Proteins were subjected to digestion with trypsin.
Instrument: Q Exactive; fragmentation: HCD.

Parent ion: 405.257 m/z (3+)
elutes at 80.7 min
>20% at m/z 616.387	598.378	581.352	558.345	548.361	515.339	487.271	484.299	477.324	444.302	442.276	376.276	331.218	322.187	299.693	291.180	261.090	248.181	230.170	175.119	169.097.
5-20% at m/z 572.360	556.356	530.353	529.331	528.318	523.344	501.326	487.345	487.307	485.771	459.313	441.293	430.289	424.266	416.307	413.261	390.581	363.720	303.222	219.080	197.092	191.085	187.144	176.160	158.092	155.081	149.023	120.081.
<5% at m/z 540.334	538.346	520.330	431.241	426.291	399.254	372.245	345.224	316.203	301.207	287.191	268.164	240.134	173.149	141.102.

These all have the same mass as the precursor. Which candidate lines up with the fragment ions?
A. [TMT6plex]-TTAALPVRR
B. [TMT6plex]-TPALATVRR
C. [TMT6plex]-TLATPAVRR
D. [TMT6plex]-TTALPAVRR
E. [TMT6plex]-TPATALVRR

Option C, [TMT6plex]-TLATPAVRR. For the b and y ions, the match counts are 5 for A, 5 for B, 11 for C, 9 for D and 5 for E.

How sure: 99%
Interpreted peaks: 141.102 is int PA-CO, 158.092 is y1-NH3, 169.097 is int PA, 175.119 is y1, 230.170 is intact tag, 268.164 is int PAV, 291.180 is y5-NH3^2, 299.693 is y5^2, 303.222 is a1, 331.218 is b1, 399.254 is precursor-H2O^3, 413.261 is y3-NH3, 416.307 is a2, 424.266 is int PAVR, 426.291 is b2-H2O, 430.289 is y3, 442.276 is y8^2, 444.302 is b2, 484.299 is y4-NH3, 487.345 is a3, 501.326 is y4, 515.339 is b3, 520.330 is b8^2, 581.352 is y5-NH3, 598.378 is y5, 616.387 is b4